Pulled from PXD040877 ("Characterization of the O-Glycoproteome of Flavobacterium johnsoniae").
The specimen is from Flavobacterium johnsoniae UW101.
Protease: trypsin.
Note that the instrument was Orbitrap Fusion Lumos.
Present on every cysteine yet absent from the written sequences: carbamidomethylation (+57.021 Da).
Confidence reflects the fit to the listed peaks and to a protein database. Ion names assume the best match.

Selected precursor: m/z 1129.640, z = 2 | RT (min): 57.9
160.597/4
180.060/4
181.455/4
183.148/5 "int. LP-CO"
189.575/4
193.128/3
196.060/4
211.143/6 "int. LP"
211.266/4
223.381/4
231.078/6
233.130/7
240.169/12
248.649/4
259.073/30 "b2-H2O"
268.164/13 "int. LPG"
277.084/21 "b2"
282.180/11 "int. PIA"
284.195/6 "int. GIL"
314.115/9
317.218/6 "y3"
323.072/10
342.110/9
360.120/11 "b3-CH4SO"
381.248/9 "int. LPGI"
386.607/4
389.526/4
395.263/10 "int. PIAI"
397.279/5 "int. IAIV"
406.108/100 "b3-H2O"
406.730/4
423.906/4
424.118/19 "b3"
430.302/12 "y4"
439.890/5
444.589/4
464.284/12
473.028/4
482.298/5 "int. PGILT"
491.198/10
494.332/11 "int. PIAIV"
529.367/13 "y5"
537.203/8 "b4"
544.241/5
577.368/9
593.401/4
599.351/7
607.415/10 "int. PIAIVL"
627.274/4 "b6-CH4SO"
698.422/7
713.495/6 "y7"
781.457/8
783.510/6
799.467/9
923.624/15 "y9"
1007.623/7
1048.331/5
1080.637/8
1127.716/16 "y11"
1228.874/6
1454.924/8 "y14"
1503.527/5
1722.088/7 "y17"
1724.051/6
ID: EM(ox)M(ox)LPGILTIGFPIAIVLLGK
Chance of being right: 0.99
Modified residues: oxidation on M2 and oxidation on M3; Formula: C106H180N22O27S2; Share of listed intensity explained: 61%; From protein: Putative K(+)-stimulated pyrophosphate-energized sodium pump (hppA, A5FJW6); Organism: Flavobacterium johnsoniae; Neutral mass: 2257.265 Da; Residues the ladder does not order: E1-M2, P5-I7, L8-I10, G11-F12, P13-I14, A15-I16, L19-K21